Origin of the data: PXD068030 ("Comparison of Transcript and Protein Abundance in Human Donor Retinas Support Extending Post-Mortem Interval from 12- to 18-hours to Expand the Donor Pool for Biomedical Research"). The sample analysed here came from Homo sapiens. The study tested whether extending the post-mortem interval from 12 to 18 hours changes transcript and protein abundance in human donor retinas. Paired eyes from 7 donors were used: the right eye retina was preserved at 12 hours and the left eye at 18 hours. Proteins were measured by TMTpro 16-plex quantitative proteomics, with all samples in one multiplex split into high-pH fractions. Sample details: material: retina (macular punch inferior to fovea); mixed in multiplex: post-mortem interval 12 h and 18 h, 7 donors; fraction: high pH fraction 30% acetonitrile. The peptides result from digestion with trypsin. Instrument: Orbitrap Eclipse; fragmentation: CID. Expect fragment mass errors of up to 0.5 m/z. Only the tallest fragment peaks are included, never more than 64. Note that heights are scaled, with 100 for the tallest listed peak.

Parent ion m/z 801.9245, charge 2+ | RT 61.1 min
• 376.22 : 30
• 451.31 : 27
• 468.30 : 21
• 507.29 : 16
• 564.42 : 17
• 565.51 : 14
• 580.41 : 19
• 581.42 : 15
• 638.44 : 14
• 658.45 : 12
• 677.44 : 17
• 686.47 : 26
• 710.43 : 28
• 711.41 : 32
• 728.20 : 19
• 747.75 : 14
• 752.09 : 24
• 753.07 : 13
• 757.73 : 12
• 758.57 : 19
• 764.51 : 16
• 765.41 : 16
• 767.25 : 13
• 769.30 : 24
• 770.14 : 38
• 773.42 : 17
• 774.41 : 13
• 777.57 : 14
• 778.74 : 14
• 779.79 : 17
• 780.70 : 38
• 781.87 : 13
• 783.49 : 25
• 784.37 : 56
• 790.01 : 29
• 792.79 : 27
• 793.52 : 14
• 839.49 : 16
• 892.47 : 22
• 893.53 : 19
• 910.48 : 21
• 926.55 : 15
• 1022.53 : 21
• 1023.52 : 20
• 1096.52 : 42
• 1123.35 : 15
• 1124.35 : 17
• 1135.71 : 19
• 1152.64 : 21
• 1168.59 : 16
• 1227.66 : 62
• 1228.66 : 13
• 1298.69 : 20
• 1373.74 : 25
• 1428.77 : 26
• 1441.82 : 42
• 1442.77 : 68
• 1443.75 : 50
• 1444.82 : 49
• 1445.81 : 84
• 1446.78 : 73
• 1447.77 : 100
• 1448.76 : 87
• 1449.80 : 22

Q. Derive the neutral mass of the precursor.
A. Multiplying (m/z − 1.00728) by 2 gives a neutral mass of 1601.834 Da.

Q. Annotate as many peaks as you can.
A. 376.22 b1, 507.29 b2, 564.42 b3, 677.44 y6, 711.41 b4, 892.47 y8, 926.55 b6, 1022.53 b8-H2O or y9-NH3, 1096.52 y10, 1168.59 b9, 1227.66 y11, 1228.66 y11 isotope, 1298.69 b10-NH3, 1428.77 b11

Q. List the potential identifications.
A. (+304.21)-AMGFSQGGQFLR
How sure: almost certain, 98%

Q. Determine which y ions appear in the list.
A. y6, y8, y10 and y11.

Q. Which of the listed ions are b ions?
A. b1, b2, b3, b4, b6, b9 and b11.

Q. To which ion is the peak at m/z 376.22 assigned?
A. The ion b1 accounts for m/z 376.22: the first residue (A), charge 1+.

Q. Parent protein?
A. Palmitoyl-protein thioesterase 1 (PPT1, P50897), residues 111 to 122.